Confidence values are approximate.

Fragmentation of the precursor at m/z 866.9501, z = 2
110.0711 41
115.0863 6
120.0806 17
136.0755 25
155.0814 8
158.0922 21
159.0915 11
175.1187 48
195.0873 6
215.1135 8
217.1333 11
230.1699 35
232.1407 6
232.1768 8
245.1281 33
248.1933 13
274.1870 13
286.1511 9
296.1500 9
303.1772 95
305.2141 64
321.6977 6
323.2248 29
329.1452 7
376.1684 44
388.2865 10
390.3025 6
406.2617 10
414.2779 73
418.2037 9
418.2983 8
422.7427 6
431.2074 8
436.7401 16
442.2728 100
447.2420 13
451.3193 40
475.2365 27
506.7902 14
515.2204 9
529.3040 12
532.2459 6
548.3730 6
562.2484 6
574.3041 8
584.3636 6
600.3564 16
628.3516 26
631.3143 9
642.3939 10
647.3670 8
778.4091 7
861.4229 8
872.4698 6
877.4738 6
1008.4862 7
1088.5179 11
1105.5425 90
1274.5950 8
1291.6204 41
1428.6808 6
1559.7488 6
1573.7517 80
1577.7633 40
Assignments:
- 175.1187: y1+
- 232.1407: y2+
- 303.1772: y3+
- 418.2037: y4+
- 532.2459: y5+
- 631.3143: y6+
- 861.4229: y8+
- 1008.4862: y9+
- 1105.5425: y10+
- 1291.6204: y11+
- 442.2728: b1+
- 628.3516: b2+
- 872.4698: b4+
- 158.0922: y1-NH3+
- 215.1135: y2-NH3+
- 286.1511: y3-NH3+
- 515.2204: y5-NH3+
- 1088.5179: y10-NH3+
- 1274.5950: y11-NH3+
- 414.2779: a1+
- 600.3564: a2+
- 217.1333: int. PF-CO
- 245.1281: int. PF
- 329.1452: int. VND
- 376.1684: int. PFM
- 431.2074: int. WPF
- 475.2365: int. PFMV
- 562.2484: int. WPFM
- 574.3041: int. PFMVV
- 110.0711: H immonium
- 120.0806: F immonium
- 159.0915: W immonium
- 305.2141: whole tag
Interpretation: (tmtpro)-HWPFMVVNDAGR
Confidence in the match: confident
Mods: a TMTpro tag on the N-terminus
Elemental formula: C73[13C]7H118N20[15N]2O19S
Calculated mass: 1731.8840 Da
Precursor error: +1.0 ppm
Share of listed intensity explained: 65%
Cleavages seen: 10 of 11
From protein: Heat shock cognate 71 kDa protein (Hspa8, P63017)
Residues: 89-100

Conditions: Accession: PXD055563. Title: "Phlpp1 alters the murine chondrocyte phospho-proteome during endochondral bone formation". The sample is from Mus musculus. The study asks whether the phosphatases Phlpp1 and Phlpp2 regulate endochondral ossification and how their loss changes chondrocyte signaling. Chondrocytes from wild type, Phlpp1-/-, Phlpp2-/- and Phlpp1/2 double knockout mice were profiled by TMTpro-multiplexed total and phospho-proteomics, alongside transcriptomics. The proteins underwent trypsin digestion. Mass spectrometer used: Orbitrap Fusion Lumos.